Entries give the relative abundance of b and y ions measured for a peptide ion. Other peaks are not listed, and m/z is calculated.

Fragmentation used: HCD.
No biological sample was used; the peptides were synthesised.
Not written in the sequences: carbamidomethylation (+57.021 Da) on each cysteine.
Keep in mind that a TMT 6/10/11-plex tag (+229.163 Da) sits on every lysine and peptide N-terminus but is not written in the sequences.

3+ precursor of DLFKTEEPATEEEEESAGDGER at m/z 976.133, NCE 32
mass 175.12 y 21 ion y1
mass 304.16 y 1 ion y2
mass 345.20 y 22 ion b1
mass 361.18 y 85 ion y3
mass 458.28 y 8 ion b2
mass 476.21 y 3 ion y4
mass 481.81 y 12 ion b4++
mass 532.33 y 9 ion b5++
mass 533.23 y 8 ion y5
mass 596.85 y 43 ion b6++
mass 604.27 y 6 ion y6
mass 605.35 y 6 ion b3
mass 661.37 y 100 ion b7++
mass 691.30 y 19 ion y7
mass 709.90 y 15 ion b8++
mass 745.42 y 24 ion b9++
mass 795.94 y 13 ion b10++
mass 803.33 y 9 ion y15++
mass 820.34 y 13 ion y8
mass 860.46 y 21 ion b11++
mass 924.99 y 19 ion b12++
mass 949.39 y 13 ion y9
mass 962.61 y 2 ion b4
mass 989.51 y 16 ion b13++
mass 1054.03 y 14 ion b14++
mass 1063.66 y 1 ion b5
mass 1078.43 y 11 ion y10
mass 1118.55 y 12 ion b15++
mass 1161.52 y 4 ion y19++
mass 1162.07 y 8 ion b16++
mass 1192.70 y 5 ion b6
mass 1197.58 y 2 ion b17++
mass 1207.47 y 11 ion y11
mass 1226.09 y 1 ion b18++
mass 1235.06 y 5 ion y20++
mass 1283.61 y 17 ion b19++
mass 1291.60 y 7 ion y21++
mass 1321.74 y 12 ion b7
mass 1336.51 y 7 ion y12
mass 1376.64 y 9 ion b21++
mass 1437.56 y 9 ion y13
mass 1489.83 y 1 ion b9
mass 1508.60 y 4 ion y14
mass 1605.65 y 20 ion y15
mass 1734.69 y 3 ion y16
mass 1964.78 y 1 ion y18

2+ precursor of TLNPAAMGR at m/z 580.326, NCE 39
mass 175.12 y 37 ion y1
mass 232.14 y 7 ion y2
mass 331.22 y 40 ion b1
mass 363.18 y 7 ion y3
mass 434.22 y 6 ion y4
mass 444.30 y 24 ion b2
mass 505.26 y 3 ion y5
mass 558.34 y 100 ion b3
mass 602.31 y 43 ion y6
mass 655.40 y 5 ion b4
mass 716.35 y 22 ion y7
mass 726.43 y 25 ion b5
mass 797.47 y 35 ion b6
mass 829.43 y 28 ion y8
mass 928.51 y 8 ion b7

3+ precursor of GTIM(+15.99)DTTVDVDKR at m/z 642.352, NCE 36
mass 175.12 y 7 ion y1
mass 266.69 y 100 ion y2++
mass 287.19 y 2 ion b1
mass 324.21 y 4 ion y3++
mass 373.74 y 38 ion y4++
mass 388.24 y 5 ion b2
mass 431.25 y 3 ion y5++
mass 480.79 y 4 ion y6++
mass 501.32 y 9 ion b3
mass 531.31 y 6 ion y7++
mass 532.38 y 7 ion y2
mass 581.84 y 38 ion y8++
mass 639.35 y 3 ion y9++
mass 648.36 y 2 ion b4
mass 746.47 y 3 ion y4
mass 763.39 y 5 ion b5
mass 861.50 y 4 ion y5
mass 864.43 y 2 ion b6
mass 875.97 y 1 ion b12++
mass 960.57 y 3 ion y6
mass 1061.62 y 1 ion y7
mass 1179.58 y 4 ion b9
mass 1277.69 y 2 ion y9
mass 1393.67 y 4 ion b11

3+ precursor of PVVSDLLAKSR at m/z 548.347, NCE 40
mass 175.12 y 24 ion y1
mass 262.15 y 5 ion y2
mass 345.73 y 5 ion y4++
mass 402.27 y 4 ion y5++
mass 426.29 y 21 ion b2
mass 458.81 y 100 ion y6++
mass 516.32 y 4 ion y7++
mass 525.36 y 14 ion b3
mass 559.84 y 4 ion y8++
mass 609.37 y 9 ion y9++
mass 612.39 y 5 ion b4
mass 619.41 y 4 ion y3
mass 658.91 y 6 ion y10++
mass 690.45 y 9 ion y4
mass 691.44 y 8 ion b9++
mass 727.42 y 61 ion b5
mass 734.96 y 10 ion b10++
mass 803.53 y 6 ion y5
mass 840.50 y 12 ion b6
mass 916.61 y 5 ion y6
mass 953.59 y 2 ion b7
mass 1024.62 y 2 ion b8
mass 1031.64 y 3 ion y7
mass 1118.67 y 9 ion y8
mass 1217.74 y 6 ion y9
mass 1316.81 y 3 ion y10

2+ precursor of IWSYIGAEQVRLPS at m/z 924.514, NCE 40
mass 203.10 y 26 ion y2
mass 316.19 y 4 ion y3
mass 343.25 y 100 ion b1
mass 472.29 y 20 ion y4
mass 529.33 y 31 ion b2
mass 571.36 y 8 ion y5
mass 616.37 y 42 ion b3
mass 699.41 y 16 ion y6
mass 766.92 y 10 ion b11++
mass 779.43 y 36 ion b4
mass 828.46 y 5 ion y7
mass 892.51 y 22 ion b5
mass 899.49 y 6 ion y8
mass 949.53 y 20 ion b6
mass 956.52 y 21 ion y9
mass 1020.57 y 14 ion b7
mass 1069.60 y 11 ion y10
mass 1149.61 y 14 ion b8
mass 1232.66 y 9 ion y11
mass 1277.67 y 4 ion b9
mass 1319.70 y 17 ion y12
mass 1505.77 y 15 ion y13

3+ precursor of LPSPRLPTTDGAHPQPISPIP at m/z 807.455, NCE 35
mass 116.07 y 17 ion y1
mass 229.15 y 2 ion y2
mass 326.21 y 7 ion y3
mass 343.25 y 28 ion b1
mass 390.75 y 3 ion b5++
mass 413.24 y 5 ion y4
mass 447.29 y 2 ion b6++
mass 527.34 y 2 ion b3
mass 557.31 y 3 ion y11++
mass 623.38 y 8 ion y6
mass 654.38 y 32 ion b10++
mass 682.89 y 7 ion b11++
mass 718.41 y 49 ion b12++
mass 786.94 y 100 ion b13++
mass 835.46 y 6 ion b14++
mass 848.49 y 2 ion y8
mass 899.49 y 49 ion b15++
mass 948.02 y 1 ion b16++
mass 1004.56 y 6 ion b17++
mass 1039.56 y 8 ion y20++
mass 1048.08 y 2 ion b18++
mass 1153.15 y 2 ion b20++
mass 1307.75 y 6 ion b10
mass 1435.81 y 11 ion b12
mass 1572.87 y 6 ion b13